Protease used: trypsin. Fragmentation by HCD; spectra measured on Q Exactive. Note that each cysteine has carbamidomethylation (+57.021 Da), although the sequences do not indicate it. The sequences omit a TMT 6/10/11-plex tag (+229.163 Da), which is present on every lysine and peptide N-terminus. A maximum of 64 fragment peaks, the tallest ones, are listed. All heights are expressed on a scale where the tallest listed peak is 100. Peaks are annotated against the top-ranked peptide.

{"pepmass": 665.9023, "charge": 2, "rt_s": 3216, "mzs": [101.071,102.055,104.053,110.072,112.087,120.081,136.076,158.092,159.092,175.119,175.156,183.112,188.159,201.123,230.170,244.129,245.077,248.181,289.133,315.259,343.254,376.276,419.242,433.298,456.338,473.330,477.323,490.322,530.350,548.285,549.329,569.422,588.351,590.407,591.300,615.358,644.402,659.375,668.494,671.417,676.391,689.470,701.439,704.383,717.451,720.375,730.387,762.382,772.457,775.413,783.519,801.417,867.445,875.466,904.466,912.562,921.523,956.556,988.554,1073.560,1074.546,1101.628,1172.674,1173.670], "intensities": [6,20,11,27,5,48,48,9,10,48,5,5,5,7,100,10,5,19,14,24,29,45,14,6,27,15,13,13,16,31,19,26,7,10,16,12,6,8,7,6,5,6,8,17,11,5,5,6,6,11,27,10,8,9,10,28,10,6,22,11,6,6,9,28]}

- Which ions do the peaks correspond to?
  immonium Q (101.071); immonium M (104.053); immonium R-NH3 (112.087); y1-NH3 (158.092); y1 (175.119); whole tag (230.170); y2-NH3 (289.133); a1 (315.259); b1 (343.254); b2 (456.338); b3 (569.422); b4 (668.494); y7 (762.382); y8 (875.466); y9 (988.554)

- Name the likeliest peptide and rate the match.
  LIIVASQAMR
P(correct): 0.90

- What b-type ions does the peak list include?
  b1, b2, b3 and b4.